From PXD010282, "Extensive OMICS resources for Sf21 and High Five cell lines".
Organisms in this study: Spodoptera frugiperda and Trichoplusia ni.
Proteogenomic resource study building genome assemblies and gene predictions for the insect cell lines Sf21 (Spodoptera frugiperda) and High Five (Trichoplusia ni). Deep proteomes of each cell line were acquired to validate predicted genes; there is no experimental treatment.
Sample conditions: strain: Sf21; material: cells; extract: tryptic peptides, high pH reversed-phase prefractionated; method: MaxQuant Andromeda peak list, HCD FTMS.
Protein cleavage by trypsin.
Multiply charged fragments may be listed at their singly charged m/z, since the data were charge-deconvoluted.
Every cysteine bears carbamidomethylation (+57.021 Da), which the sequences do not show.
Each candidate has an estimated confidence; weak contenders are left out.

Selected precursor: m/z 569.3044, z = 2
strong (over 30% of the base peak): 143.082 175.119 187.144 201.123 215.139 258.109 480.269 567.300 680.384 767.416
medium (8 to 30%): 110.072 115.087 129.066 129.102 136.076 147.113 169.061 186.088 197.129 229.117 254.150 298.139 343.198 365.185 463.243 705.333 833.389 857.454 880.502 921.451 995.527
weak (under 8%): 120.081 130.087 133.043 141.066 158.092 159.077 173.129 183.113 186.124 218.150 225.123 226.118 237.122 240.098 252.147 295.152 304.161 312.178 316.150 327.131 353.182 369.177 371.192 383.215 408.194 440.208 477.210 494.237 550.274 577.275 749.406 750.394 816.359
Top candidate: AADLSLSPAHR (confidence 0.99)
PTMs: none; Chemical formula: C48H80N16O16; Calculated monoisotopic mass: 1136.5938 Da; Error: +0.4 ppm; Bonds covered: 9 of 10; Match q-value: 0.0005; Observed mass: 1136.594 Da; Order not fixed by the main ion series: none
What each peak is: 258.109 is b3; 767.416 is y7; 567.300 is y5; 175.119 is y1; 480.269 is y4; 680.384 is y6; 143.082 is b2; 201.123 is LS internal; 115.087 is a2; 110.072 is immonium H; 995.527 is y9; 880.502 is y8; 463.243 is y4-NH3; 298.139 is DLS-H2O internal; 343.198 is a4; 229.117 is DL internal; 295.152 is y2-NH3; 173.129 is LS-CO internal; 316.150 is DLS internal; 550.274 is y5-NH3; 353.182 is b4-H2O; 312.178 is y2; 240.098 is b3-H2O; 749.406 is y7-H2O; 750.394 is y7-NH3; 158.092 is y1-NH3; 383.215 is y3; 371.192 is b4; 183.113 is LS-H2O internal